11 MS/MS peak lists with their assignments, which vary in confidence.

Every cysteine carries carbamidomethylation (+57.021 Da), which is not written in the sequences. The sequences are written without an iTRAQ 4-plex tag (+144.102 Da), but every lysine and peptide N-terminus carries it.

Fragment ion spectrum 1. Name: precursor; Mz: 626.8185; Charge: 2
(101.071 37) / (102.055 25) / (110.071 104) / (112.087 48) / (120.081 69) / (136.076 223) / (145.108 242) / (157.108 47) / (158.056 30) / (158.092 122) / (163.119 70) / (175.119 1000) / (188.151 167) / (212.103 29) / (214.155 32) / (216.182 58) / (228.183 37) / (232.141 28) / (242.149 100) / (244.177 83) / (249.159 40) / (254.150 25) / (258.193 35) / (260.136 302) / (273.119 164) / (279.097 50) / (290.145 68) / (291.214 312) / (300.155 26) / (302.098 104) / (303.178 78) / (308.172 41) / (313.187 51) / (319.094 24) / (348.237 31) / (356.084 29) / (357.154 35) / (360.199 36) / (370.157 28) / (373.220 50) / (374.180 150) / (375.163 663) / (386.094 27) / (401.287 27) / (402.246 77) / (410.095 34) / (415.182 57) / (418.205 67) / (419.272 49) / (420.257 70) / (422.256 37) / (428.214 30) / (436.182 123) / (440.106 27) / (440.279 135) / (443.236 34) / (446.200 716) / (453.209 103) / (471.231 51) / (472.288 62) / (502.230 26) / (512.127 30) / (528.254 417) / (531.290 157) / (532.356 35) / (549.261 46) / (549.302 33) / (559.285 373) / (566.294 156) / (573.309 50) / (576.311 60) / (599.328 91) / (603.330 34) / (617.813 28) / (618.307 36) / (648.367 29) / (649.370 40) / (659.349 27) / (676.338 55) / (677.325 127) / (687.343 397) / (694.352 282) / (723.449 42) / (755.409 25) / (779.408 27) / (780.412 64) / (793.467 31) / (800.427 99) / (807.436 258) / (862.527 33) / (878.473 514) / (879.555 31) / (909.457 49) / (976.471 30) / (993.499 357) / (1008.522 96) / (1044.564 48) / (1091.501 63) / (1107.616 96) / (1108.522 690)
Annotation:
y1 175.119
y2 290.145
y3 453.209
y4 566.294
y5 694.352
y6 807.436
y7 878.473
y8 993.499
b1 260.136
b2 375.163
b3 446.200
b4 559.285
b5 687.343
b6 800.427
y1-H2O 157.108
y1-NH3 158.092
y2-NH3 273.119
y3-NH3 436.182
y4-NH3 549.261
y5-H2O 676.338
y5-NH3 677.325
y8-NH3 976.471
b2-H2O 357.154
a1 232.141
a3 418.205
a4 531.290
a5 659.349
precursor-H2O^2+ 617.813
precursor-NH3^2+ 618.307
int(IQ-CO) 214.155
int(IQ) 242.149
int(YD) 279.097
int(DAI) 300.155
int(AIQ) 313.187
int(DAIQ) 428.214
immonium Q 101.071
immonium R-NH3 112.087
immonium Y 136.076
whole tag 145.108
Top hit: DDAIQLYDR [99%]
Theoretical neutral mass: 1251.6217 Da; Matched intensity: 62%; From protein: ER membrane protein complex subunit 2 (Emc2, Q9CRD2); Residues: 104-112

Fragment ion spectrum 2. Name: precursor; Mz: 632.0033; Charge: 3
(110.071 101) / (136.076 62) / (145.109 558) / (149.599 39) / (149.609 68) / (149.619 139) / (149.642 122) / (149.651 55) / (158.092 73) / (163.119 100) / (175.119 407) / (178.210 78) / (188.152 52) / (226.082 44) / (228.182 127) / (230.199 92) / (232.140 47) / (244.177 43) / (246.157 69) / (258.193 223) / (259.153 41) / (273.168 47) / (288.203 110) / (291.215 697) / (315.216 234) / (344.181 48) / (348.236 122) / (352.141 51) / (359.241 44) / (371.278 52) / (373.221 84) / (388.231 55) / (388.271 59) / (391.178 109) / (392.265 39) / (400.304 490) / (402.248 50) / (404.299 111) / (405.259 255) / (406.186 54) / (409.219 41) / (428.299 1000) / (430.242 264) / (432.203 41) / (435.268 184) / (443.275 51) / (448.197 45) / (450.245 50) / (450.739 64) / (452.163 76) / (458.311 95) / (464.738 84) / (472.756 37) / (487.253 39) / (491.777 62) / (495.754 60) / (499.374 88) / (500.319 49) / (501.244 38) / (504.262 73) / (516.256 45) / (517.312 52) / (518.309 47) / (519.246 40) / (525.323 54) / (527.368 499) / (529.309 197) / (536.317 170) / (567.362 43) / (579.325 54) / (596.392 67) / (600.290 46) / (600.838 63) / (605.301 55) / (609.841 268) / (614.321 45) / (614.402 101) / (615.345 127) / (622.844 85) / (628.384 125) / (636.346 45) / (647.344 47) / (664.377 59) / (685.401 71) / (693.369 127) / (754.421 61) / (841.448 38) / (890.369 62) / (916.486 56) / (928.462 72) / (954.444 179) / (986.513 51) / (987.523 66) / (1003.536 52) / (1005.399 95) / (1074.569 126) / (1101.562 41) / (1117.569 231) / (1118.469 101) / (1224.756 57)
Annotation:
y1 291.215
y2 348.236
y3 435.268
y4 536.317
y5 664.377
b1 258.193
b2 315.216
b3 430.242
b4 529.309
b5 628.384
b6 685.401
b9 916.486
b10 987.523
b11 1101.562
y4-H2O 518.309
y5-NH3 647.344
b7-H2O 754.421
b8-H2O 841.448
a1 230.199
a3 402.248
whole tag 145.109
Top hit: IGDVVGSSGANQQTSGK picked at isotope +1 [99%]
Theoretical neutral mass: 1891.9843 Da; Matched intensity: 30%; From protein: Phospholipase A-2-activating protein (Plaa, P27612); Residues: 377-393

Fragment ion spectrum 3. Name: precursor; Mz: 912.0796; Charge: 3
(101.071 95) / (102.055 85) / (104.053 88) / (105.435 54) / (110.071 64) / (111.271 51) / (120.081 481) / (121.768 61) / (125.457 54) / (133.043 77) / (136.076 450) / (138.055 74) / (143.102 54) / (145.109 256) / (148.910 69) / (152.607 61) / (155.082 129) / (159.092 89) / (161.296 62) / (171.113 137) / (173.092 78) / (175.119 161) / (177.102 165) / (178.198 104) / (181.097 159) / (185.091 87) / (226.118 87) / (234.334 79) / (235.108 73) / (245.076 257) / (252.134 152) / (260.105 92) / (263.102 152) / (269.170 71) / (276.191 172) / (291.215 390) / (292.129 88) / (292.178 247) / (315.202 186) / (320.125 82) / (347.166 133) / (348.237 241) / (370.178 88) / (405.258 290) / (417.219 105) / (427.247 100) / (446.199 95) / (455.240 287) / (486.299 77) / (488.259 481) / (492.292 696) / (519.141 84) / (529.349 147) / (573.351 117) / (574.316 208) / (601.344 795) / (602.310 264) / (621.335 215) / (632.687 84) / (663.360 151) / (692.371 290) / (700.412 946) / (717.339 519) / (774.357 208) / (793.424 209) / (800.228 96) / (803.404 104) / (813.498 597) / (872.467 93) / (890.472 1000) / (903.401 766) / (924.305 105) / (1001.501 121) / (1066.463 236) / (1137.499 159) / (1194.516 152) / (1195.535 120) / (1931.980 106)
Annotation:
y1 291.215
y2 348.237
y3 405.258
y4 492.292
y5 621.335
y6 692.371
y7 793.424
y8 890.472
b1 292.178
b2 455.240
b3 602.310
b4 717.339
b5 774.357
b6 903.401
b7 1066.463
b8 1137.499
b9 1194.516
y8-H2O 872.467
y9-NH3 1001.501
a2 427.247
a3 574.316
int(TA-H2O) 155.082
int(TA) 173.092
int(QP) 226.118
int(YA) 235.108
int(DE) 245.076
int(MQ) 260.105
int(FN(deam)) 263.102
int(YAG) 292.129
int(FN(deam)G) 320.125
immonium Q 101.071
immonium E 102.055
immonium M 104.053
immonium F 120.081
immonium Y 136.076
whole tag 145.109
Top hit: FYFN(deam)GEYAGFDEMQPTAESGGK [99%]
Theoretical neutral mass: 2733.2148 Da; Matched intensity: 58%; From protein: Phosphoserine phosphatase (Psph, Q99LS3); Residues: 137-158

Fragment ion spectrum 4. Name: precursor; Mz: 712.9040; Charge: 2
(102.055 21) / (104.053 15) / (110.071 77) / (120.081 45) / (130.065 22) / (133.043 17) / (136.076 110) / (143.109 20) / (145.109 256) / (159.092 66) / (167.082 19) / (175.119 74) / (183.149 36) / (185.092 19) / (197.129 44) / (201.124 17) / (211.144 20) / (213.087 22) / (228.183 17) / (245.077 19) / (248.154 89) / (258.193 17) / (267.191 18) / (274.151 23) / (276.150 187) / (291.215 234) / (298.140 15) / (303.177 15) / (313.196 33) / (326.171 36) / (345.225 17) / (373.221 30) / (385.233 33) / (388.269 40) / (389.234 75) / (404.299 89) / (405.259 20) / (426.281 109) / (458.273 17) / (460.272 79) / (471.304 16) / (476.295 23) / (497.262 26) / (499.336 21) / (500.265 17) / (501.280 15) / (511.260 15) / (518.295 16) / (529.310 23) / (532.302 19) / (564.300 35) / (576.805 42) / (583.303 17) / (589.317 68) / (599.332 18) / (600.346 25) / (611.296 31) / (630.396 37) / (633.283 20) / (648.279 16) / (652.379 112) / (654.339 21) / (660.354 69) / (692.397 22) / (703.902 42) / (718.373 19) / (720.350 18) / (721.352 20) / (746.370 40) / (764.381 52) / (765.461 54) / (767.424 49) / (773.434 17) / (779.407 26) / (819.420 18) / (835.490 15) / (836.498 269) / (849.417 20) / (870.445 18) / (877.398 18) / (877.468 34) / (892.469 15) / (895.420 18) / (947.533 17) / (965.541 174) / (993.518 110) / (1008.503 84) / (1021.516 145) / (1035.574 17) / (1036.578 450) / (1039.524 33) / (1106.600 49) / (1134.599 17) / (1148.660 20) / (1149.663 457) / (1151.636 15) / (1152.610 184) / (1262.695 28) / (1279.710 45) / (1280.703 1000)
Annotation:
y1 291.215
y2 404.299
y4 652.379
y5 765.461
y6 836.498
y7 965.541
y8 1036.578
y9 1149.663
b1 276.150
b2 389.234
b3 460.272
b4 589.317
b5 660.354
b6 773.434
b8 1021.516
b9 1134.599
y7-H2O 947.533
a1 248.154
a8 993.518
a9 1106.600
precursor-H2O^2+ 703.902
int(IP-CO) 183.149
int(IP) 211.144
immonium E 102.055
immonium M 104.053
whole tag 145.109
Top hit: MIAEAIPELK and a sodium ion in place of a proton (+21.982 Da), position not fixed by the fragments [90%]
From protein: Malate dehydrogenase, mitochondrial (Mdh2, P08249); Residues: 315-324

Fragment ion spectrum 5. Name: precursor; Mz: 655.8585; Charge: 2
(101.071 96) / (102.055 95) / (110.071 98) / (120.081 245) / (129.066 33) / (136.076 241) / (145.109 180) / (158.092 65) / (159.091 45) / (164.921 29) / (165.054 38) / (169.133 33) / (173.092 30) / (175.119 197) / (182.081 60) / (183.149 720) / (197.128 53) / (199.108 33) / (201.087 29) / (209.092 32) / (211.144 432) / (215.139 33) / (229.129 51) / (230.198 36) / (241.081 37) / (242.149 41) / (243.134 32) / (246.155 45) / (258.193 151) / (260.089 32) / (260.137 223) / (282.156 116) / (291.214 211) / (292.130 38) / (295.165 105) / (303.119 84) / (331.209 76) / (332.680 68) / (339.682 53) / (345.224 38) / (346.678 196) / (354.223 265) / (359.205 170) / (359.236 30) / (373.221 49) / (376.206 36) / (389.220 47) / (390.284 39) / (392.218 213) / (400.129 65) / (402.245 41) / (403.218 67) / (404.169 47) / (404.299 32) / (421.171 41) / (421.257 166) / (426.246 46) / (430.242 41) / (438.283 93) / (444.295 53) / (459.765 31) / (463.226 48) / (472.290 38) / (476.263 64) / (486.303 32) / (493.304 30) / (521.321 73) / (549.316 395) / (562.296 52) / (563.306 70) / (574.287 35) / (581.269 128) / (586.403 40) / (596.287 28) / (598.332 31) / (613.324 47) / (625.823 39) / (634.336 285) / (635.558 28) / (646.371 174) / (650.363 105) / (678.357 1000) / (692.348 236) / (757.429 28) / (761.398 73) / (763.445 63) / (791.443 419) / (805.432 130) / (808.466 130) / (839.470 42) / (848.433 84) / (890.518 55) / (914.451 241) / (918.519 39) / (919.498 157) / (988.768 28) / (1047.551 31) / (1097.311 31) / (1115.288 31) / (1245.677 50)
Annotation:
y1 182.081
y2 295.165
y3 392.218
b1 258.193
b2 421.257
b3 549.316
b4 678.357
b5 791.443
b6 919.498
a1 230.198
a3 521.321
a4 650.363
a5 763.445
int(YQE) 421.171
immonium Q 101.071
immonium E 102.055
immonium Y 136.076
whole tag 145.109
Top hit: LYQELQPLY [99%]
Theoretical neutral mass: 1309.7040 Da; Matched intensity: 34%; From protein: Angiotensin-converting enzyme (Ace, P09470); Residues: 846-854

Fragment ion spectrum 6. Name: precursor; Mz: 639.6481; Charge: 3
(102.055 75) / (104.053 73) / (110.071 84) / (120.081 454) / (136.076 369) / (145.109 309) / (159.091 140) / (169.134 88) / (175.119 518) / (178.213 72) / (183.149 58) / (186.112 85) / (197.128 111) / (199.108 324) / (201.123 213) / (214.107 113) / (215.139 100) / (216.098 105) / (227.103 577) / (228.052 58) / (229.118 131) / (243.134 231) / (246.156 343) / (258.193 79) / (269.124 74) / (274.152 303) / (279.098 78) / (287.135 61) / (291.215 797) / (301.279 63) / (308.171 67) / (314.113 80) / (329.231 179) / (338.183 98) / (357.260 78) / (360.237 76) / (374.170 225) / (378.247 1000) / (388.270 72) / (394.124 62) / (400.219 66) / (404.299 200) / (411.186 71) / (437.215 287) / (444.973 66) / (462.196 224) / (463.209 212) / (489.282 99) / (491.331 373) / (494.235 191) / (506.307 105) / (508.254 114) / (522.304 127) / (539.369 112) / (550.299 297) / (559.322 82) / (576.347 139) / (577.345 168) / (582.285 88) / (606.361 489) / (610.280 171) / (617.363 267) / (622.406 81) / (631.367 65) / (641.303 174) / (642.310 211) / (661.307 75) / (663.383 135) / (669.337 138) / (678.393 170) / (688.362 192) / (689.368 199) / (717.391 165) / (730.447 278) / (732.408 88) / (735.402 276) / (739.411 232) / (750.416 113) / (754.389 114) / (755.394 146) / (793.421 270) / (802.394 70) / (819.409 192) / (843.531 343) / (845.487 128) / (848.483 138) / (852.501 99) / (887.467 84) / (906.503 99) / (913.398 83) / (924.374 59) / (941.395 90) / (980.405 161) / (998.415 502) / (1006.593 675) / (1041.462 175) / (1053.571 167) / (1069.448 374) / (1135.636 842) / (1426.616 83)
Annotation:
y1 291.215
y2 378.247
y3 491.331
y4 606.361
y5 735.402
y6 848.483
b1 246.156
b3 463.209
b4 610.280
b7 941.395
b8 998.415
b9 1069.448
b12 1426.616
y2-H2O 360.237
y5-H2O 717.391
b8-H2O 980.405
a4 582.285
a7 913.398
a9 1041.462
int(SGA) 216.098
immonium E 102.055
immonium F 120.081
whole tag 145.109
Top hit: TCGFD(-h2o)FSGALEDISK [45%]; TCGFDFS(-h2o)GALEDISK [40%]
From protein: Aspartate aminotransferase, mitochondrial (Got2, P05202); Residues: 186-200

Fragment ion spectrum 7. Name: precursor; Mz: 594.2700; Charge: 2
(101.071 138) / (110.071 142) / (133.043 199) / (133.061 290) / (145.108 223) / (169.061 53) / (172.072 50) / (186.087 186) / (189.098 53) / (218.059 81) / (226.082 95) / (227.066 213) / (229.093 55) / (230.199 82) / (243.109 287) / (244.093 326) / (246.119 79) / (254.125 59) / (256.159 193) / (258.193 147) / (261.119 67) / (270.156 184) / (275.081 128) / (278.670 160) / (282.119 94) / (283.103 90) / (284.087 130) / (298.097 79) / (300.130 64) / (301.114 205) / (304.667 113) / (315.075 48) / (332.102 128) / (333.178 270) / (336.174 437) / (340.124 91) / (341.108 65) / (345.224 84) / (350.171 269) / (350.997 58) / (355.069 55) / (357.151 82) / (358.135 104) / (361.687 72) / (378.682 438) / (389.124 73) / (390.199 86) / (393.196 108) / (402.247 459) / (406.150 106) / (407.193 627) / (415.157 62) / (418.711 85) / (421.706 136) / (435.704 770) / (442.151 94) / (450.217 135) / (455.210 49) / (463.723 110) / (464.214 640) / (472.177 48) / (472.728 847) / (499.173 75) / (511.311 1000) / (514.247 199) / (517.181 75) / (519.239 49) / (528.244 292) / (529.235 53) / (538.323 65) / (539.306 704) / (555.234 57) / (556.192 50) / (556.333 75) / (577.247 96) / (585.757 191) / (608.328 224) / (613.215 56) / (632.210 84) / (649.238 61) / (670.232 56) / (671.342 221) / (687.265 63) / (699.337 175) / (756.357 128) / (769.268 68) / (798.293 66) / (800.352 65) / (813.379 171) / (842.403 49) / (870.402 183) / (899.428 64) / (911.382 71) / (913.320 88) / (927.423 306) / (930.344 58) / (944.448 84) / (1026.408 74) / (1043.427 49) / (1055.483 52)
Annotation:
y1 133.061
y2 261.119
y7 649.238
y10 930.344
b1 258.193
b2 345.224
b3 402.247
b4 539.306
b5 699.337
b5^2+ 350.171
b6 756.357
b6^2+ 378.682
b7 813.379
b7^2+ 407.193
b8 870.402
b8^2+ 435.704
b9 927.423
b9^2+ 464.214
b10 1055.483
b10^2+ 528.244
y2-H2O 243.109
y2-NH3 244.093
y3-H2O 300.130
y3-NH3 301.114
y4-H2O 357.151
y4-NH3 358.135
y5-NH3 415.157
y6-NH3 472.177
y7-NH3 632.210
y8-NH3 769.268
y10-NH3 913.320
b9-H2O^2+ 455.210
b10-H2O^2+ 519.239
a1 230.199
a4 511.311
a5 671.342
a8 842.403
a9 899.428
precursor-NH3^2+ 585.757
int(GGG) 172.072
int(GQ) 186.087
int(CG) 218.059
int(GGGG) 229.093
int(CGG) 275.081
int(SGH) 282.119
int(HC) 298.097
int(CGGG) 332.102
int(SGHC) 442.151
immonium Q 101.071
immonium H 110.071
immonium C(cam) 133.043
whole tag 145.108
Top hit: ISGHCGGGGQN [99%]
Theoretical neutral mass: 1186.5271 Da; Matched intensity: 65%; From protein: Beta-defensin 22 (Defb22, Q8BVC1); Residues: 65-75

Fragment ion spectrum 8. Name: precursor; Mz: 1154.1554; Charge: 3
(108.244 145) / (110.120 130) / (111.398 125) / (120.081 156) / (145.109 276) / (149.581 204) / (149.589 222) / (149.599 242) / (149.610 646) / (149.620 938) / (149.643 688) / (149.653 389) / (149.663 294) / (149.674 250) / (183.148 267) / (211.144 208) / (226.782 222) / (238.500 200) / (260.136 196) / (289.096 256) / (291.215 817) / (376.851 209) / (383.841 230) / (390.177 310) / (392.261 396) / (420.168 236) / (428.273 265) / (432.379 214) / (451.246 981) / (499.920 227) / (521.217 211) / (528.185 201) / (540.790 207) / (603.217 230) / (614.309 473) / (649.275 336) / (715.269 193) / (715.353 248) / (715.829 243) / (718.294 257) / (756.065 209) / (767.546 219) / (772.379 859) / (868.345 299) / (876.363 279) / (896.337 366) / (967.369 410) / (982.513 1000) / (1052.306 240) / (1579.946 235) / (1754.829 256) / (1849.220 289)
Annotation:
y1 291.215
y2 451.246
y3 614.309
y4 715.353
y5 772.379
y7 982.513
b1 260.136
b2 420.168
b3 521.217
b4 649.275
b6 896.337
b7 967.369
b5-H2O 718.294
a6 868.345
int(QNF) 390.177
immonium F 120.081
whole tag 145.109
Top hit: DCTQSCACTGGAVQCQNFQCPLGTYCK picked at isotope +1 [75%]; DCTQSCACTGGAVQCQN(deam)FQCPLGTYCK [5%]

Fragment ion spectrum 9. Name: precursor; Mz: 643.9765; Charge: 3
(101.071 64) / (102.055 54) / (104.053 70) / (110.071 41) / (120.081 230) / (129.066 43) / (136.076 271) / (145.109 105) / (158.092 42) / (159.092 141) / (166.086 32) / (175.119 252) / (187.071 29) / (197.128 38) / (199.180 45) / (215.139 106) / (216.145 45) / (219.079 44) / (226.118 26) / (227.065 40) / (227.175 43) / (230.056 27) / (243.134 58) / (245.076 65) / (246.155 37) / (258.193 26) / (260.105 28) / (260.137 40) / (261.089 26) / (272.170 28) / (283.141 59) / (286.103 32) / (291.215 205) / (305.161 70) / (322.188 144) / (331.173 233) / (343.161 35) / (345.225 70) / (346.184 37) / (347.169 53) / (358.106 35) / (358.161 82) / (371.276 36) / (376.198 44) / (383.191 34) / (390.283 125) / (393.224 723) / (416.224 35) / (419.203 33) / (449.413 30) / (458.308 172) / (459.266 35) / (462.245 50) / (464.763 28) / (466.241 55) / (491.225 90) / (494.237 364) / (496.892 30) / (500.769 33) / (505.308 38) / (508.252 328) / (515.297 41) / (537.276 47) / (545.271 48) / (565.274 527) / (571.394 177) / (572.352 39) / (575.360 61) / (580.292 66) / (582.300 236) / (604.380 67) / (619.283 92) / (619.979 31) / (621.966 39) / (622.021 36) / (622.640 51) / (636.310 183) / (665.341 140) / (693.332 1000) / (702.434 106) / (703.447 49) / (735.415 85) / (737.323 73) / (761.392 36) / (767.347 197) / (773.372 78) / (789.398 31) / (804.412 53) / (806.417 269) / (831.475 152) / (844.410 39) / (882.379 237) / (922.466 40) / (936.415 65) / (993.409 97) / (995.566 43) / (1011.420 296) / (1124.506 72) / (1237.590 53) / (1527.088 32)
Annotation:
y1 175.119
y2 322.188
y3 393.224
y4 508.252
y5 636.310
y6 767.347
y7 882.379
y8 1011.420
y9 1124.506
y10 1237.590
b1 216.145
b2 331.173
b3 494.237
b4 565.274
b5 693.332
b6 806.417
y1-NH3 158.092
y2-NH3 305.161
y3-NH3 376.198
y4-NH3 491.225
y5-NH3 619.283
y8-H2O 993.409
a3 466.241
a4 537.276
a5 665.341
int(N(deam)A) 187.071
int(LL-CO) 199.180
int(LE-CO) 215.139
int(ED-H2O) 227.065
int(LL) 227.175
int(LE) 243.134
int(ED) 245.076
int(MQ) 260.105
int(LED) 358.161
immonium Q 101.071
immonium E 102.055
immonium M 104.053
immonium F 120.081
immonium Y 136.076
whole tag 145.109
Top hit: ADYAQLLEDMQN(deam)AFR [99%]
Theoretical neutral mass: 1928.9060 Da; Matched intensity: 66%; From protein: V-type proton ATPase catalytic subunit A (Atp6v1a, P50516); Residues: 599-613

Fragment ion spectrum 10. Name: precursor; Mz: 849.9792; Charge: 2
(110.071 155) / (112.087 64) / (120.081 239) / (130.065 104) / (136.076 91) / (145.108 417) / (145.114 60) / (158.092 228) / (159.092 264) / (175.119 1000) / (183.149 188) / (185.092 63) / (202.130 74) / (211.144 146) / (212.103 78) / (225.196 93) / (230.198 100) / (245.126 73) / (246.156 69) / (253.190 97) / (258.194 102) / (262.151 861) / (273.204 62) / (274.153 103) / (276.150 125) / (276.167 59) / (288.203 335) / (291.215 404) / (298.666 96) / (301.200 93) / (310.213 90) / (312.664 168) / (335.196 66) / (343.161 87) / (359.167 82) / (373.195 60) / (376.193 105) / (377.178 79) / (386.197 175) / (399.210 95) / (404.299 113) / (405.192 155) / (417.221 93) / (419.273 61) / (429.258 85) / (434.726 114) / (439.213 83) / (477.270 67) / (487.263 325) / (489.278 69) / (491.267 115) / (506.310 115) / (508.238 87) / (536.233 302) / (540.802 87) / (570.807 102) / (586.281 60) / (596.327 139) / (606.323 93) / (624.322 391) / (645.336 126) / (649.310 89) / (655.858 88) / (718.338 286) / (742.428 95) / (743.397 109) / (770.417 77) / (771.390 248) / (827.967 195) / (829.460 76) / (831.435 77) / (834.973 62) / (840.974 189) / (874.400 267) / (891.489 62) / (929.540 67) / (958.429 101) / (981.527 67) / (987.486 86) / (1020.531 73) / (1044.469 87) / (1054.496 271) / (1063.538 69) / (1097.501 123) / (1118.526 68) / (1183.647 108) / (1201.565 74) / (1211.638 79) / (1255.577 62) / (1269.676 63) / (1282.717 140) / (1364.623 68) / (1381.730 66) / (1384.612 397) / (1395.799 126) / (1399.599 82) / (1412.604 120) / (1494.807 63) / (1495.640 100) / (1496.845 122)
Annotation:
y1 175.119
y2 276.167
y9 929.540
b1 258.194
b3 506.310
b5 770.417
b10 1211.638
y1-NH3 158.092
y10-NH3 1063.538
a1 230.198
a5 742.428
a10 1183.647
precursor-H2O^2+ 840.974
immonium R-NH3 112.087
immonium F 120.081
whole tag 145.108
Top hit: ITFIESPVSAVITR + a sodium ion in place of a proton (+21.982 Da) (site open) [40%]

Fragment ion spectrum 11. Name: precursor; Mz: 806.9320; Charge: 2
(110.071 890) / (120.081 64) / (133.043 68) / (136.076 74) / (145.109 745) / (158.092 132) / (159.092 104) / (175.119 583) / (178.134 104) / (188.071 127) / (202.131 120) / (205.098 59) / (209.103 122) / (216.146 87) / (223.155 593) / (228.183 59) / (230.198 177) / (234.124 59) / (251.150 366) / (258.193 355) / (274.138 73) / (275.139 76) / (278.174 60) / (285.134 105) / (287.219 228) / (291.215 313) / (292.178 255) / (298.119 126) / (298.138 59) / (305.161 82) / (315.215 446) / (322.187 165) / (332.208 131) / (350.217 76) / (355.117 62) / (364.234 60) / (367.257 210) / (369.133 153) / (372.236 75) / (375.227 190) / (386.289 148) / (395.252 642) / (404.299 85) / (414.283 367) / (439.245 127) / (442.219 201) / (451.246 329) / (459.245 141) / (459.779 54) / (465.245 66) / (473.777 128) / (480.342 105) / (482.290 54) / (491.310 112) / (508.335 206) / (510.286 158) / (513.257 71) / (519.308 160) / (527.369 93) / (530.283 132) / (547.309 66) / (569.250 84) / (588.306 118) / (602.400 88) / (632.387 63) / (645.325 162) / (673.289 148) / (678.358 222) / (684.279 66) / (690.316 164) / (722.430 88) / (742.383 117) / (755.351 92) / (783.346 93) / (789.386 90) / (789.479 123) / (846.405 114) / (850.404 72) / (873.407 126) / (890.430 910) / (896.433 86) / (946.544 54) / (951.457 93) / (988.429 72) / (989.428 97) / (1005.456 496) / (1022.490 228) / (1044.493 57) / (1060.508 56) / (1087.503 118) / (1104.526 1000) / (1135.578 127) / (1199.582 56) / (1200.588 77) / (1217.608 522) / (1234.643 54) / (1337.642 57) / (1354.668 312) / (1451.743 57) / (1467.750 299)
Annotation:
y1 175.119
y2 322.187
y3 459.245
y4 530.283
y5 690.316
y6 789.386
y7 890.430
y8 1005.456
y9 1104.526
y10 1217.608
y11 1354.668
b1 258.193
b2 395.252
b3 508.335
b5 722.430
y1-NH3 158.092
y2-NH3 305.161
y3-NH3 442.219
y4-NH3 513.257
y5-NH3 673.289
y7-NH3 873.407
y8-NH3 988.429
y9-NH3 1087.503
y10-NH3 1200.588
y11-NH3 1337.642
a1 230.198
a2 367.257
a3 480.342
int(AH) 209.103
int(HI-CO) 223.155
int(HI) 251.150
int(HF) 285.134
int(HIV) 350.217
int(CAH) 369.133
int(HIVD) 465.245
immonium H 110.071
immonium F 120.081
immonium C(cam) 133.043
whole tag 145.109
y8-NH3 M+1 989.428
Top hit: LHIVDTVCAHFR picked at isotope +1 [99%]
Theoretical neutral mass: 1610.8473 Da; Matched intensity: 59%; From protein: Chloride intracellular channel protein 3 (Clic3, Q9D7P7); Residues: 181-192

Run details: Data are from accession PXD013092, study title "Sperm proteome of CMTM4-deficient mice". Taxonomy: Mus musculus. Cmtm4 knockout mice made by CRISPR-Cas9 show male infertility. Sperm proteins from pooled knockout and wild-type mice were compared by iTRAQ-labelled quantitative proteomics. Conditions of this sample: material: sperm; itraq mix: Cmtm4 knockout and wild type. Digestion of the proteins employed trypsin. The mass spectrometer used for acquisition was Q Exactive.